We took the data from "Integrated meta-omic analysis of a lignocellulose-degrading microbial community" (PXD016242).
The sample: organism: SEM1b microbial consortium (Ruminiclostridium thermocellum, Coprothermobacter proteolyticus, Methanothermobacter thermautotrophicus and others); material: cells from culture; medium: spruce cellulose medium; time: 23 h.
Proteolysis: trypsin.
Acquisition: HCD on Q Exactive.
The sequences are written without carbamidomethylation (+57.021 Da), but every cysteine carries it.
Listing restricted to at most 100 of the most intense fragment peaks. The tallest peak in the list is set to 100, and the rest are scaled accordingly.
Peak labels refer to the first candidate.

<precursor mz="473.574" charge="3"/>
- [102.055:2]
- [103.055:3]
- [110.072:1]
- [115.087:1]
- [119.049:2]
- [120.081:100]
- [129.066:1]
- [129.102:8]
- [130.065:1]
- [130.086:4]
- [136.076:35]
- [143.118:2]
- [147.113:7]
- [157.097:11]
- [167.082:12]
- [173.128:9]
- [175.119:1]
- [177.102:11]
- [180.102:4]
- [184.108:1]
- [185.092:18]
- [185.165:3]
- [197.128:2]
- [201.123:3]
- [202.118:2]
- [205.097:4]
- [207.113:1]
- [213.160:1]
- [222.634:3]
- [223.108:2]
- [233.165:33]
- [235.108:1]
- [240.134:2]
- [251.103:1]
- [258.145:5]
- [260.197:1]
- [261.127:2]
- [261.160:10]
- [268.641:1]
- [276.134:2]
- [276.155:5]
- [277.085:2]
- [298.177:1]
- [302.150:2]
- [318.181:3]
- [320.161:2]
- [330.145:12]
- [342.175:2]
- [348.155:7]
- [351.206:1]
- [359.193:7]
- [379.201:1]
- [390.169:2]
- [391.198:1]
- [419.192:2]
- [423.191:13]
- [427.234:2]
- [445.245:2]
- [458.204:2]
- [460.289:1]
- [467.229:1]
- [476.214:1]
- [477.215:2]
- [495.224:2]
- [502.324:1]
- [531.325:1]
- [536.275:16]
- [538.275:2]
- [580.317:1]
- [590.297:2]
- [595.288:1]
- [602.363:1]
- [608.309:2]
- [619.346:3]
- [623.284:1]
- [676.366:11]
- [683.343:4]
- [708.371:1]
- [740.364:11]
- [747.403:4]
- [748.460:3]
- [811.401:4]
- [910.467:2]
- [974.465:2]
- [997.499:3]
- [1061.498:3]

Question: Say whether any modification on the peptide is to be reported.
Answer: Yes, it bears oxidation on M10.

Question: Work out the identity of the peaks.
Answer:
147.11,y1+ +K
276.16,y2+ +E
423.19,y3+ +M[Oxidation]
536.28,y4+ +L
268.64,y4++
683.34,y5+ +F
342.18,y5++
740.36,y6+ +G
811.40,y7+ +A
974.47,y8+ +Y
1061.50,y9+ +S
261.16,b2+ +FL
445.25,b4+ +PS
608.31,b5+ +Y
129.10,y1-H2O+
130.09,y1-NH3+
258.15,y2-H2O+
359.19,y3-CH4SO+
619.35,y5-CH4SO+
676.37,y6-CH4SO+
747.40,y7-CH4SO+
910.47,y8-CH4SO+
997.50,y9-CH4SO+
427.23,b4-H2O+
590.30,b5-H2O+
233.17,a2+
580.32,a5+
129.07,int. AG
157.10,int. PS-CO
167.08,int. PS-H2O
177.10,int. GF-CO
185.09,int. PS
205.10,int. GF
207.11,int. YA-CO
223.11,int. SY-CO
235.11,int. YA
251.10,int. SY
261.13,int. LM[Oxidation]
276.13,int. AGF
277.09,int. M[Oxidation]E
298.18,int. LPS
318.18,int. GFL
330.15,int. PSY-H2O
348.16,int. PSY
390.17,int. LM[Oxidation]E
419.19,int. PSYA
476.21,int. PSYAG
623.28,int. PSYAGF
102.06,immonium E
120.08,immonium F
136.08,immonium Y

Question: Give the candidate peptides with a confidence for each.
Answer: FLPSYAGFLM[Oxidation]EK, secure